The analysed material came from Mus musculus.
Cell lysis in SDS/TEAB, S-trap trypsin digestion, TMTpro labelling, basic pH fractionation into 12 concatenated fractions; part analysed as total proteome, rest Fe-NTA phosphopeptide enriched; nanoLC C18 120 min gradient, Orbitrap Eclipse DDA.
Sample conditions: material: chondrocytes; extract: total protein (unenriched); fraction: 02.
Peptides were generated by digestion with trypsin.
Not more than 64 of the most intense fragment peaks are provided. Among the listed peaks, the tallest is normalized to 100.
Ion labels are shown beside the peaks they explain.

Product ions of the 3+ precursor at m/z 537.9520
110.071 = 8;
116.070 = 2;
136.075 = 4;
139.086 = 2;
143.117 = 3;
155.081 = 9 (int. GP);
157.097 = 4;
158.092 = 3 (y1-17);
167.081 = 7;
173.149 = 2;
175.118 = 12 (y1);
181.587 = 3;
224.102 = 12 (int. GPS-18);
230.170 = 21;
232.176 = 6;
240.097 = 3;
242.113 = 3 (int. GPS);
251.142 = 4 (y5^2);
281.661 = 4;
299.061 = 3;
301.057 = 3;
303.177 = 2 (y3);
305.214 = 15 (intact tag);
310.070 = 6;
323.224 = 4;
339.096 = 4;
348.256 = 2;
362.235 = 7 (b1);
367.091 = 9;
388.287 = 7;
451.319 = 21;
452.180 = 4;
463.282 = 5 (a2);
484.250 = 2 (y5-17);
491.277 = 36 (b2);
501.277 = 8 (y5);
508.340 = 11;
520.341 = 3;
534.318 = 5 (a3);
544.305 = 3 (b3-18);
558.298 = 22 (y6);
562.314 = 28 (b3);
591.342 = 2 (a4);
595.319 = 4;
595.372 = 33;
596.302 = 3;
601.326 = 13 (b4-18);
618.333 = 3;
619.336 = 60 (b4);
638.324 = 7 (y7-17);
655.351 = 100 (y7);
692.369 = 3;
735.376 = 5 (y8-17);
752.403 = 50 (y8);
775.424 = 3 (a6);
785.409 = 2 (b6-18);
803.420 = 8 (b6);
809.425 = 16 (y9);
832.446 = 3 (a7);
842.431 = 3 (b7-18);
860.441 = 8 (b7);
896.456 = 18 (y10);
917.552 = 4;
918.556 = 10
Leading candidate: (tmtpro)-GEAGPSGPPGPTGAR, 99%
Modifications: a TMTpro tag on the N-terminus | Chemical formula: C62[13C]7H111N19[15N]2O23 | Calculated monoisotopic mass: 1610.8337 Da | Error: +0.3 ppm | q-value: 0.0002 | Protein: Collagen alpha-1(I) chain (Col1a1, P11087) | Precursor neutral mass: 1610.834 Da